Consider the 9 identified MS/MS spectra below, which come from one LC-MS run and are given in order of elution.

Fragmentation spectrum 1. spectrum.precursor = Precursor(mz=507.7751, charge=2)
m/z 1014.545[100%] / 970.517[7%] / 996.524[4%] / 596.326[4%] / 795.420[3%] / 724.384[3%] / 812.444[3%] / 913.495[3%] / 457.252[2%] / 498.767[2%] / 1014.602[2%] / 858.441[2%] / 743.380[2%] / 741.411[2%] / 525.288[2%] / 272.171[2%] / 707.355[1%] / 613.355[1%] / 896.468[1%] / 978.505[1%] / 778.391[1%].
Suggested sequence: TTAQANRPR (0.99)
Modifications: none; Elemental formula: C40H71N17O14; Theoretical neutral mass: 1013.5366 Da; Intensity explained: 88%; Order not fixed by the main ion series: A5-R7, P8-R9
Ion assignments:
272.171  y2
613.355  y5
741.411  y6
812.444  y7
913.495  y8
457.252  y8^2
743.380  b7
525.288  y4-NH3
596.326  y5-NH3
724.384  y6-NH3
795.420  y7-NH3
896.468  y8-NH3
498.767  p-H2O^2
1014.545  p

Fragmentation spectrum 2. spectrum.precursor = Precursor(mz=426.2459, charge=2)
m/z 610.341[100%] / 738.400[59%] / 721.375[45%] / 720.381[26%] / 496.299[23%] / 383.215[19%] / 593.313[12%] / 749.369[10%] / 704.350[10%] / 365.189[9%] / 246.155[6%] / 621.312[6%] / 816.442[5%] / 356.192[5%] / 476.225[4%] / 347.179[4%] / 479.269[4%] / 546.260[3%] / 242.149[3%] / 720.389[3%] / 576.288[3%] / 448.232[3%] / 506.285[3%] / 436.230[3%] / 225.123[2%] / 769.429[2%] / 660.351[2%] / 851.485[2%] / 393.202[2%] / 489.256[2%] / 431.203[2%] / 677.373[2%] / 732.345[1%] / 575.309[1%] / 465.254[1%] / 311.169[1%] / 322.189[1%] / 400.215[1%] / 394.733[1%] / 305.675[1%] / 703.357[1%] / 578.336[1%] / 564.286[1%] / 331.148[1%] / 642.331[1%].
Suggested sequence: IQNLHAR (0.99)
Modifications: none; Elemental formula: C36H62N14O10; Theoretical neutral mass: 850.4773 Da; Intensity explained: 72%; Order not fixed by the main ion series: none
Ion assignments:
246.155  y2
383.215  y3
496.299  y4
610.341  y5
305.675  y5^2
738.400  y6
242.149  b2
356.192  b3
677.373  b6
479.269  y4-NH3
593.313  y5-NH3
721.375  y6-NH3
225.123  b2-NH3
660.351  b6-NH3
851.485  p
322.189  int(LHA)
436.230  int(NLHA)

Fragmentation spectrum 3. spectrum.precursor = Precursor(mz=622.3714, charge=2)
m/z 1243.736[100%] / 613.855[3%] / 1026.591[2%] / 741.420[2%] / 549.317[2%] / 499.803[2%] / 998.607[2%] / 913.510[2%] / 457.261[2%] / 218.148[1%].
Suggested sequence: IRDKIDTAIAK (0.90)
Modifications: none; Elemental formula: C54H98N16O17; Theoretical neutral mass: 1242.7296 Da; Intensity explained: 97%; Order not fixed by the main ion series: I1-D6, T7-A8
Ion assignments:
218.148  y2
741.420  b6
913.510  b8
457.261  b8^2
1026.591  b9
549.317  b10^2
613.855  p-NH3^2
1243.736  p

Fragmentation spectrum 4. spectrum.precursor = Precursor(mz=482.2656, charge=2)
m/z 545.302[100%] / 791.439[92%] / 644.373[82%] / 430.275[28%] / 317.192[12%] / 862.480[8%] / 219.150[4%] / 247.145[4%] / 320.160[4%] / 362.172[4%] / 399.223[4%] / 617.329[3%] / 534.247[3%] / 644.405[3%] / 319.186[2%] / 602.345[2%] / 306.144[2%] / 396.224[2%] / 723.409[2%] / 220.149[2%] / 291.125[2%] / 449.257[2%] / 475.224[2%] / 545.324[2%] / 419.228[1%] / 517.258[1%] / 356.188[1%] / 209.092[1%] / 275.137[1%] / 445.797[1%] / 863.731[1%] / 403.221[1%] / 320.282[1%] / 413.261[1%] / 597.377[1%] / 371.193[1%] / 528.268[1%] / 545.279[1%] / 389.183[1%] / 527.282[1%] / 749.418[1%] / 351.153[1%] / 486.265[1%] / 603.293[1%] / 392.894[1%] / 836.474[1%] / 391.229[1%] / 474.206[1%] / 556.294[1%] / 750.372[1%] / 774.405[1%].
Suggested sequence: TAFVDLAAR (0.99)
Modifications: none; Elemental formula: C43H70N12O13; Theoretical neutral mass: 962.5185 Da; Intensity explained: 87%; Order not fixed by the main ion series: A7-R9
Ion assignments:
317.192  y3
430.275  y4
545.302  y5
644.373  y6
791.439  y7
396.224  y7^2
862.480  y8
320.160  b3
419.228  b4
534.247  b5
774.405  y7-NH3
219.150  int(FV-CO)
247.145  int(FV)
362.172  int(FVD)
371.193  int(DLAA)
399.223  int(VDLA)

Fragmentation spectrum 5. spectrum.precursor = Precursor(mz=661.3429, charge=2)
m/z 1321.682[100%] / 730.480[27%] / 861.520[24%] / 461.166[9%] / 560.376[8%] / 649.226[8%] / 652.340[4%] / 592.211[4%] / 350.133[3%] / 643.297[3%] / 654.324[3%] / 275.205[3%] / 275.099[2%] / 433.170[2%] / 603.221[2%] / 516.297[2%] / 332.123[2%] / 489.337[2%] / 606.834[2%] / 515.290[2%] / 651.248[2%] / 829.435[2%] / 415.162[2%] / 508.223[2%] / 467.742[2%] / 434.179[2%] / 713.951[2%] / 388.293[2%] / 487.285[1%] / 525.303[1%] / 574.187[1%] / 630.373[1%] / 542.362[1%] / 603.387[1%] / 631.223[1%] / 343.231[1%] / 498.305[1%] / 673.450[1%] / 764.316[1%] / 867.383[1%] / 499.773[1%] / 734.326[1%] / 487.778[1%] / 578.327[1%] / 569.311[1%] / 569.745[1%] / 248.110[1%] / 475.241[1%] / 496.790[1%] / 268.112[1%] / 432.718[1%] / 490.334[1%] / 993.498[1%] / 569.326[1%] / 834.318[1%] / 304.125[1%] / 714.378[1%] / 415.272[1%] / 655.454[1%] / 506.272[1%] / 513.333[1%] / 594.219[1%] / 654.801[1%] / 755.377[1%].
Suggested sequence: [-17.0265]-QYGEMGLATLKK (0.99)
Modifications: cyclisation to pyroglutamate on the N-terminus; Elemental formula: C59H96N14O18S; Theoretical neutral mass: 1320.6748 Da; Intensity explained: 77%; Order not fixed by the main ion series: Q1-Y2
Ion assignments:
275.205  y2
388.293  y3
489.337  y4
560.376  y5
673.450  y6
730.480  y7
861.520  y8
275.099  b2
332.123  b3
461.166  b4
592.211  b5
649.226  b6
542.362  y5-H2O
655.454  y6-H2O
515.290  y10-H2O^2
574.187  b5-H2O
631.223  b6-H2O
304.125  a3
433.170  a4
652.340  p-H2O^2
1321.682  p
343.231  int(TLK)
350.133  int(YGE)

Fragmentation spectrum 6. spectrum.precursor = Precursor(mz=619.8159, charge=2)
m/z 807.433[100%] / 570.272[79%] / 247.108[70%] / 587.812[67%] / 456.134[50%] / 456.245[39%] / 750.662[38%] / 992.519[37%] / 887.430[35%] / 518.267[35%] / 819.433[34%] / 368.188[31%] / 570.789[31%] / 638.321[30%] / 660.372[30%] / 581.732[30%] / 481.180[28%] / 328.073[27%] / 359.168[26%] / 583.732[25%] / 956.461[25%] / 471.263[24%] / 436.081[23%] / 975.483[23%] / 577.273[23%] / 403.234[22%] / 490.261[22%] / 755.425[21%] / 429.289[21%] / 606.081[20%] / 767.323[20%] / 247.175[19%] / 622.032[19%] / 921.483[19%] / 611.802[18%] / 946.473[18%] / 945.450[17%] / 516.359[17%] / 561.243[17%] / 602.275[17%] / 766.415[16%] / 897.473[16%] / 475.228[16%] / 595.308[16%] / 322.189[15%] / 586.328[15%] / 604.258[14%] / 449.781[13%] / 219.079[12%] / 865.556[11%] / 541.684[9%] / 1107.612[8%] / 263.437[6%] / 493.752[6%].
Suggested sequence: VM[+15.9949]ANFGLSDLR (0.99)
Modifications: oxidation on M2; Elemental formula: C53H87N15O17S; Theoretical neutral mass: 1237.6125 Da; Intensity explained: 38%; Order not fixed by the main ion series: G6-L7, D9-R11
Ion assignments:
403.234  y3
490.261  y4
660.372  y6
807.433  y7
921.483  y8
992.519  y9
570.272  y10^2
247.108  b2
586.328  y5-NH3
975.483  y9-NH3
561.243  b5-H2O
887.430  b9-CH4SO
587.812  p-CH4SO^2

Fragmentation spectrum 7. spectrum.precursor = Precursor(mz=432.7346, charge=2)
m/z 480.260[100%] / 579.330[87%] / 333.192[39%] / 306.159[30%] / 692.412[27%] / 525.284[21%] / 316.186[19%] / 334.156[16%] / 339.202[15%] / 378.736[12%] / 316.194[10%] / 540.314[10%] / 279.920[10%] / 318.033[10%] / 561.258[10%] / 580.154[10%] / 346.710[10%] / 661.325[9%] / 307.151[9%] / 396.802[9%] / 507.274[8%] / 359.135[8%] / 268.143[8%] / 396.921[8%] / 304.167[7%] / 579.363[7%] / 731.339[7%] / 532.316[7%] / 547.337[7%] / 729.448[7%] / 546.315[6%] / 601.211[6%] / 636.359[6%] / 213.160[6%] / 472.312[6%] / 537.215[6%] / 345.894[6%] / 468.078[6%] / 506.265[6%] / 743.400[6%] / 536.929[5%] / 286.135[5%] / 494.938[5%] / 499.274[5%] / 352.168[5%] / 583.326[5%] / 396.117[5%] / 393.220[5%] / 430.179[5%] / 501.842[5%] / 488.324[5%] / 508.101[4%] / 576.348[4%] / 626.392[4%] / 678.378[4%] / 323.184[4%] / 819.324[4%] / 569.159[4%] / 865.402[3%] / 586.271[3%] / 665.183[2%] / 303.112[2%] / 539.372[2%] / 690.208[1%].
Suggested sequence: GDLVFWK (0.95)
Modifications: none; Elemental formula: C43H61N9O10; Theoretical neutral mass: 863.4541 Da; Intensity explained: 38%; Order not fixed by the main ion series: G1-D2, W6-K7
Ion assignments:
333.192  y2
480.260  y3
579.330  y4
692.412  y5
346.710  y5^2

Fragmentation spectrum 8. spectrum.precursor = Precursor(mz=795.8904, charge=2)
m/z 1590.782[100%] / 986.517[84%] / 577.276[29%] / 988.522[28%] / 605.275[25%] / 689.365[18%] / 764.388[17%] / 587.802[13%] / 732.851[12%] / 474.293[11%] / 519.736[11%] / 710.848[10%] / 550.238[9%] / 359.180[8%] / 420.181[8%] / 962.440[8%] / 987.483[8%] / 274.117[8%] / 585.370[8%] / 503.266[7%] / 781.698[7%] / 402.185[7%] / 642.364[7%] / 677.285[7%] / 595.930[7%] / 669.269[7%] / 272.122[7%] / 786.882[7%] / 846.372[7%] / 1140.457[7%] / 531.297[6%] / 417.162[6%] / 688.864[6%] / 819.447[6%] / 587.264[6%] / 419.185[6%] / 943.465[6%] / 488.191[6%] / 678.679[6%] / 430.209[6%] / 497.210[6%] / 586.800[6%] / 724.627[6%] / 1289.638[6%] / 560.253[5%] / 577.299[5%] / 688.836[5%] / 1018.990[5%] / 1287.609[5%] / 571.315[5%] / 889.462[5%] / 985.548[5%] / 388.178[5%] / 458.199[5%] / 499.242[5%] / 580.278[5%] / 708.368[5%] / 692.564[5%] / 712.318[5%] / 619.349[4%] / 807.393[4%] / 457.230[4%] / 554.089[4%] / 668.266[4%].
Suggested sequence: VGFDWPTANEVLDK (0.90)
Modifications: none; Elemental formula: C73H107N17O23; Theoretical neutral mass: 1589.7726 Da; Intensity explained: 42%; Order not fixed by the main ion series: V1-F3, T7-E10, V11-K14
Ion assignments:
474.293  y4
889.462  y8
986.517  y9
586.800  y10^2
1287.609  y11
605.275  b5
587.264  b5-H2O
577.276  a5
786.882  p-H2O^2
1590.782  p
457.230  int(EVLD)

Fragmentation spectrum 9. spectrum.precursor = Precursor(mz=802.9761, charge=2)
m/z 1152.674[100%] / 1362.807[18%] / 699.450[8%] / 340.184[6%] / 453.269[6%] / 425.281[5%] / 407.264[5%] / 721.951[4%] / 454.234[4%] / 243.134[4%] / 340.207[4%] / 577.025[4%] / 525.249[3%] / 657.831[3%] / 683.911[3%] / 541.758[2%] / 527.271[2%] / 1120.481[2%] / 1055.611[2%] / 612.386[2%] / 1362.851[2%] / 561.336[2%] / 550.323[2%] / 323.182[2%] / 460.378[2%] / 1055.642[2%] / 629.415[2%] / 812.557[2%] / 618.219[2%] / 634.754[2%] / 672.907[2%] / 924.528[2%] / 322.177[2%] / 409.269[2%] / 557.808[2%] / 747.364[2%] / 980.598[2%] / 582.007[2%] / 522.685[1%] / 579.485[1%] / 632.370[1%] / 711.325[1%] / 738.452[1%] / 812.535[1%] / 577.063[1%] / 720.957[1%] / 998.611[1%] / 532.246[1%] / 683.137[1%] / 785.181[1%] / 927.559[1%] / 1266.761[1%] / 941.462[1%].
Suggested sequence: ELPIPGADLAGVLALR (0.99)
Modifications: none; Elemental formula: C73H125N19O21; Theoretical neutral mass: 1603.9297 Da; Intensity explained: 65%; Order not fixed by the main ion series: G6-A7, A10-R16
Ion assignments:
699.450  y7
812.535  y8
927.559  y9
1055.611  y11
1152.674  y12
1362.807  y14
738.452  y15^2
243.134  b2
340.184  b3
453.269  b4
550.323  b5
980.598  y10-H2O
672.907  y14-H2O^2
322.177  b3-H2O

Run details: The sample comes from Caulobacter vibrioides NA1000. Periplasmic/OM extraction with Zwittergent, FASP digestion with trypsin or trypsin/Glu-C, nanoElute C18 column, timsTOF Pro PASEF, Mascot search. Sample conditions: strain: NA1000; medium: PYE. The sample was digested using trypsin. Note that the instrument was timsTOF Pro.